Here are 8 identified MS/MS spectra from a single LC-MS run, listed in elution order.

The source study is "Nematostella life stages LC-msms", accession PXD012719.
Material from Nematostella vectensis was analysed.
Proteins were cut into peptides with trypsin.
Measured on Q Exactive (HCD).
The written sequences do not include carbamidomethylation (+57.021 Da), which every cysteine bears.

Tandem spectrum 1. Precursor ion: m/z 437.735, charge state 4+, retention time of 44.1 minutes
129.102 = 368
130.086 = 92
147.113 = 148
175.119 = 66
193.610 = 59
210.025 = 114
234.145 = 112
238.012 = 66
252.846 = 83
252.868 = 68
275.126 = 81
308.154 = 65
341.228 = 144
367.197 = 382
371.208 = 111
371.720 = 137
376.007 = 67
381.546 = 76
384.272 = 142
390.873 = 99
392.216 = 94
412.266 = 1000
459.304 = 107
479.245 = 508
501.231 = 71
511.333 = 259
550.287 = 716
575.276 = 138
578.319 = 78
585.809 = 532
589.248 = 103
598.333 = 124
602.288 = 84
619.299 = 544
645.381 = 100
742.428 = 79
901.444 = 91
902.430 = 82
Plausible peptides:
- RALAVAQHHDAVSGTSK - 99%
Backbone bonds with an ion: 10 of 16
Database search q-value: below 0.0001
Observed mass: 1746.911 Da
Order not shown by the fragments: R1-L3, A6-H8, H9-D10, G14-T15
Annotation: y1-H2O 129.10, y1-NH3 130.09, y1 147.11, y2 234.15, internal HH 275.13, b3 341.23, b10 3+ 367.20, a4 384.27, b11 3+ 390.87, y4 392.22, b4 412.27, y5 479.25, b5 511.33, b10 2+ 550.29, y11-NH3 2+ 575.28, y6 578.32, b11 2+ 585.81, y12 2+ 619.30, y9 901.44

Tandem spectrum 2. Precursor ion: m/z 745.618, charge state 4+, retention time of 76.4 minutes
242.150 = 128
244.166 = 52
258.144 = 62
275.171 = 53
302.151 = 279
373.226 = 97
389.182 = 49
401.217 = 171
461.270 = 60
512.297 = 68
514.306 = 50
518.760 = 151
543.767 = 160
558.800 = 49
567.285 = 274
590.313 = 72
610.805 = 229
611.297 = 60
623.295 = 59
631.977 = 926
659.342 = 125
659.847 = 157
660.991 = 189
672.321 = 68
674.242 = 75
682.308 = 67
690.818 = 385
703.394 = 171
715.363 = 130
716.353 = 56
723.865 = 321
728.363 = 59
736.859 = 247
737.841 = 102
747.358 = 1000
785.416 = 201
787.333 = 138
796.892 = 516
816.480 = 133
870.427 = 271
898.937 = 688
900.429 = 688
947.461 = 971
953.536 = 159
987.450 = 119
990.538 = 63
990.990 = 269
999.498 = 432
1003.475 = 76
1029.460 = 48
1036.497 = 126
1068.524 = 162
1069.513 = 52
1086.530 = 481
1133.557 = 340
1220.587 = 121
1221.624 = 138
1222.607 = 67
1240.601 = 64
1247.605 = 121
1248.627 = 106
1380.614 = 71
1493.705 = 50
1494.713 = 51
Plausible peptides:
- LKGVEEEDVSPGFVLCSPHNLCHTVR - 99%
Backbone bonds with an ion: 13 of 25
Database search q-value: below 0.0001
Observed mass: 2978.443 Da
Order not shown by the fragments: L1-D8, H19-L21, H23-R26
Annotation: internal PGF 302.15, internal SPGF 389.18, internal PGFV 401.22, y4 512.30, y8 2+ 518.76, b10 2+ 543.77, y9 2+ 567.29, y10 2+ 610.81, y16 3+ 631.98, y17 3+ 660.99, y5 672.32, y11-NH3 2+ 682.31, y11 2+ 690.82, y12 2+ 747.36, y13 2+ 796.89, y14 2+ 870.43, y15 2+ 898.94, b8 900.43, y16 2+ 947.46, y17 2+ 990.99, b9 999.50, y8 1036.50, b10-H2O 1068.52, b10-NH3 1069.51, b10 1086.53, y9 1133.56, y10 1220.59, b12-H2O 1222.61, b12 1240.60, y11 1380.61, y12 1493.71, y12 13C 1494.71

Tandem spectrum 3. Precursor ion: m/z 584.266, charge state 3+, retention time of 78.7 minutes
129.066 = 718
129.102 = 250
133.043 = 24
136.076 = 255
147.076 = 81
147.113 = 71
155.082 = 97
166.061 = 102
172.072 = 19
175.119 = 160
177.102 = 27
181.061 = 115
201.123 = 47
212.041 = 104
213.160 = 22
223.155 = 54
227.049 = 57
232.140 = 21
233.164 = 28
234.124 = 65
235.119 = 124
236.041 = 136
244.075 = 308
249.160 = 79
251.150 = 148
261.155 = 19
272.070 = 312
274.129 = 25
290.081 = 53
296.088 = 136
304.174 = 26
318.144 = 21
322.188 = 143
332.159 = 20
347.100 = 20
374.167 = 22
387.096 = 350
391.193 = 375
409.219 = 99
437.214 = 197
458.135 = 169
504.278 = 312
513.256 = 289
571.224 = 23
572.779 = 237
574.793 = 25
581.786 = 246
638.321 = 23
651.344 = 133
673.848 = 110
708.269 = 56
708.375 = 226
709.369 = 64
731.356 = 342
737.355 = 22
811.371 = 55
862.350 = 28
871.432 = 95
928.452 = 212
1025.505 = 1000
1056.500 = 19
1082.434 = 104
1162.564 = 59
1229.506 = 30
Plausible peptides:
- ECDAIHPGYGFLSER - 99%
Backbone bonds with an ion: 11 of 14
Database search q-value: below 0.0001
Observed mass: 1749.776 Da
Order not shown by the fragments: A4-I5, Y9-G10, S13-E14
Annotation: imm C(cam) 133.04, imm Y 136.08, internal PG 155.08, y1 175.12, internal LS 201.12, internal IH-CO 223.16, internal HP 235.12, internal IH 251.15, b2-H2O 272.07, b2 290.08, internal PGY 318.14, internal AIH 322.19, internal CDA 347.10, y3-NH3 374.17, b3-H2O 387.10, y3 391.19, internal DAIH 437.21, b4-H2O 458.14, y4 504.28, y9 2+ 513.26, b5-H2O 571.22, y10-H2O 2+ 572.78, y10 2+ 581.79, y5 651.34, y12 2+ 673.85, y13 2+ 731.36, y14 2+ 811.37, b8-H2O 862.35, y7 871.43, y8 928.45, y9 1025.51, b10-H2O 1082.43, y10 1162.56, b11-H2O 1229.51

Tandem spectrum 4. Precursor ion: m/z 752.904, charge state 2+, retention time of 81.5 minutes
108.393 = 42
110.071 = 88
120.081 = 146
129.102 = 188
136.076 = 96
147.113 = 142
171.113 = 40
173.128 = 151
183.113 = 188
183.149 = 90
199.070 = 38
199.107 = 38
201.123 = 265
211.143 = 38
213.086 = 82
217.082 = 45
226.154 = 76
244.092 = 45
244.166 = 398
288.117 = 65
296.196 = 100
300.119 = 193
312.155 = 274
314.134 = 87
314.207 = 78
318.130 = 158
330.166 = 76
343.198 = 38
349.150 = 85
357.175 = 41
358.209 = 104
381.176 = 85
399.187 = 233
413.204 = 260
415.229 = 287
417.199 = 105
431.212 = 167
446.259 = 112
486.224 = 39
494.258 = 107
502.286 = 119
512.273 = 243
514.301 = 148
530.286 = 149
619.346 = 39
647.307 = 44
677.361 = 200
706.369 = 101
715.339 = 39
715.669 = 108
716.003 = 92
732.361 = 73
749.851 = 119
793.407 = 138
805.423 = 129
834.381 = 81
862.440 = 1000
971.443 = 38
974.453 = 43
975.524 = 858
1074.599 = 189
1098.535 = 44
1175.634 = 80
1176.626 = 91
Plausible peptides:
- LSETVLGQYVGNPK - 99%
Backbone bonds with an ion: 12 of 13
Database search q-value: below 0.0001
Observed mass: 1503.793 Da
Order not shown by the fragments: L1-S2
Annotation: y1-H2O 129.10, imm Y 136.08, y1 147.11, internal LG 171.11, a2 173.13, b2-H2O 183.11, internal SE-H2O 199.07, b2 201.12, internal SE 217.08, y2-H2O 226.15, y2 244.17, internal TVL-H2O 296.20, internal SET-H2O 300.12, b3-H2O 312.16, internal TVL 314.21, internal SET 318.13, b3 330.17, internal GQY 349.15, y3 358.21, b4-H2O 413.20, y4 415.23, internal SETV 417.20, b4 431.21, a5 502.29, b5-H2O 512.27, y5 514.30, b5 530.29, y6 677.36, y7 805.42, y8 862.44, y9 975.52, y10 1074.60, y11 1175.63

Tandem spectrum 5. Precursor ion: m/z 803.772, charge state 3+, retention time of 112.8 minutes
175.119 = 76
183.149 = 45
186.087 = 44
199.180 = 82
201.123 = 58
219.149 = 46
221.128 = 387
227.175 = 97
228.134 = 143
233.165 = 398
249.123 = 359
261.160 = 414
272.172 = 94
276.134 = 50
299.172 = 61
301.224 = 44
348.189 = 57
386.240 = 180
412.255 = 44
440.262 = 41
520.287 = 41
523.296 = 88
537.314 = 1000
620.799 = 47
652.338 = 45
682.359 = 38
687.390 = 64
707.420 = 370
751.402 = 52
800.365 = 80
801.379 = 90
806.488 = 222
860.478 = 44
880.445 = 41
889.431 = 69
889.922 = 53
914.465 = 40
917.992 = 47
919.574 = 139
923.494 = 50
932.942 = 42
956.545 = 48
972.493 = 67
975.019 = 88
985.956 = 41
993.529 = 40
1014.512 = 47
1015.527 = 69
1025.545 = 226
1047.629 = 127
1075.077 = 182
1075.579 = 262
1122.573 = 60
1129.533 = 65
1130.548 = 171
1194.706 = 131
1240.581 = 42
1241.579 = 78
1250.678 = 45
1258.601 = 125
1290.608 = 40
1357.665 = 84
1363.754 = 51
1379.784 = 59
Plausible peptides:
- LFVTNDAATIIKELEVEHPAAK - 99%
Backbone bonds with an ion: 14 of 21
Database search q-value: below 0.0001
Observed mass: 2408.294 Da
Order not shown by the fragments: L1-F2, A7-I10, P19-K22
Annotation: y2-NH3 201.12, a2 233.17, b2 261.16, internal FVT 348.19, y4 386.24, y5 523.30, y6 652.34, y7 751.40, y16 2+ 860.48, y8 880.45, y17 2+ 917.99, y18 2+ 975.02, y9 993.53, y19 2+ 1025.55, y20 2+ 1075.08, y20 2+ 13C 1075.58, y10 1122.57, y11 1250.68, y12 1363.75

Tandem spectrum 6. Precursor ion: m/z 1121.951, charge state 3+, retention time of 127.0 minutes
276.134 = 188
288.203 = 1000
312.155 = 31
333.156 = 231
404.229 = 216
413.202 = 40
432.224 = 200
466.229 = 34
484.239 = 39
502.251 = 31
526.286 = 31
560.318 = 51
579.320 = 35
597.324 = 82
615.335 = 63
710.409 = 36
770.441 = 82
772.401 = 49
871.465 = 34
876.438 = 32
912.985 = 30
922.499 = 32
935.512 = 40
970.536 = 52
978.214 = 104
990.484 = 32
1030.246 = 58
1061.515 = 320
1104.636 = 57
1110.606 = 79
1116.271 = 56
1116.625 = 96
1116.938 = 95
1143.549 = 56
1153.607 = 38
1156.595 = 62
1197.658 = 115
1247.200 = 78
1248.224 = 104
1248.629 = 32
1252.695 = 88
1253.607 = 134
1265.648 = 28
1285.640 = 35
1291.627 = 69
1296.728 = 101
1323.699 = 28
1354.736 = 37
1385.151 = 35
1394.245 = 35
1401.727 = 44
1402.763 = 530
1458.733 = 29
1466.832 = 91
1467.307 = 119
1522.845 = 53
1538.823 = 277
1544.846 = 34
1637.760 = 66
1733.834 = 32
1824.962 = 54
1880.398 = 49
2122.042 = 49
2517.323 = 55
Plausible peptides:
- FQGVKPDVVGEGTHFLIPWVQRPIIFDIR - 90%
Backbone bonds with an ion: 10 of 28
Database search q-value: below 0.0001
Observed mass: 3362.831 Da
Order not shown by the fragments: F1-Q2, P6-D7, G10-E11, G12-I17, P18-D27, I28-R29
Annotation: b2 276.13, y2 288.20, internal PDV 312.16, b3 333.16, a4 404.23, b4 432.22, b5 560.32, y12 2+ 770.44, b7 772.40, b8 871.47, b17 2+ 912.99, b9 970.54, y27 3+ 1030.25, y18 2+ 1104.64, precursor-NH3 3+ 1116.27, b11 1156.60, y20 2+ 1197.66, y21 2+ 1247.20, y22 2+ 1296.73, y24-NH3 2+ 1394.25, y24 2+ 1402.76, y12-NH3 1522.85, b27 2+ 1538.82, y27 2+ 1544.85, b17 1824.96

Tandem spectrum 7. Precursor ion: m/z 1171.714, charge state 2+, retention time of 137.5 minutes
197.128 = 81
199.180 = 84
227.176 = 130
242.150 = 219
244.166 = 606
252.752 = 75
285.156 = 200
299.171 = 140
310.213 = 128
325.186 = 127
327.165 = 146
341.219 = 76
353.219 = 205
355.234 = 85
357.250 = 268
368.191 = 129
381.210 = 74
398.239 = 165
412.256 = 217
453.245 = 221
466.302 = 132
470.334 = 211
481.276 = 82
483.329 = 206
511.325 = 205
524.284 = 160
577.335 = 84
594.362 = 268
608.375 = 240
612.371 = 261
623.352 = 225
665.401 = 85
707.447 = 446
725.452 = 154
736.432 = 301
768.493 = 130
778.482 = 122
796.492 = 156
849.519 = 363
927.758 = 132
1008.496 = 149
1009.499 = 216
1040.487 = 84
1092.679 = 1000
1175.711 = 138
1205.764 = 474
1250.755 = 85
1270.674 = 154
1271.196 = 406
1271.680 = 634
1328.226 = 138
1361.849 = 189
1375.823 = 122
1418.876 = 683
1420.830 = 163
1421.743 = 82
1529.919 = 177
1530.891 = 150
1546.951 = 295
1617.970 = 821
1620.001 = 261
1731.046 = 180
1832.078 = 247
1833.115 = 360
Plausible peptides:
- LLQGVTIAQGGVLPNIQAVLLPK - 99%
Backbone bonds with an ion: 15 of 22
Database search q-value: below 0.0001
Observed mass: 2341.413 Da
Order not shown by the fragments: G11-V12, P14-I16, Q17-V19, P22-K23
Annotation: a2 199.18, b2 227.18, internal LQ 242.15, y2 244.17, internal QGV 285.16, internal LQG 299.17, internal VLP 310.21, internal LPN 325.19, b3 355.23, y3 357.25, internal LQGV 398.24, b4 412.26, internal PNIQ 453.25, y4 470.33, a5 483.33, b5 511.33, internal PNIQA 524.28, b6-H2O 594.36, b6 612.37, internal PNIQAV 623.35, b7-H2O 707.45, b7 725.45, y7 768.49, b8-H2O 778.48, b8 796.49, y10 1092.68, y11 1205.76, b13 1250.76, y13 1361.85, y14 1418.88, y15-NH3 1529.92, y15 1546.95, y16 1617.97, y17 1731.05

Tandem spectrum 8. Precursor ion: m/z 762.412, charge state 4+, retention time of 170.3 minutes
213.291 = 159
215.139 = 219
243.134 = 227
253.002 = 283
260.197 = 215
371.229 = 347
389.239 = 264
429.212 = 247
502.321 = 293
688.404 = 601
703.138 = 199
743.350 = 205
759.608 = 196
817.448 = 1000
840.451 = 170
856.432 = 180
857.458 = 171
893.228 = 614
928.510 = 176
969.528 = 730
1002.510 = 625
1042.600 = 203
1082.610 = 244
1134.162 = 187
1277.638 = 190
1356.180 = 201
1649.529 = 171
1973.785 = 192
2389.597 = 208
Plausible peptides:
- IKENEELIIDYEKLASDLLEWIEIK - 90%
Backbone bonds with an ion: 11 of 24
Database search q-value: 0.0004
Observed mass: 3045.619 Da
Order not shown by the fragments: I1-E3, N4-E6, D10-D17, I24-K25
Annotation: internal EL-CO 215.14, internal EL 243.13, y2 260.20, b3 371.23, y3 389.24, internal LEW 429.21, y4 502.32, y5 688.40, b6 743.35, y6 817.45, b7 856.43, b14-NH3 2+ 857.46, b8 969.53, b17 2+ 1002.51, b9 1082.61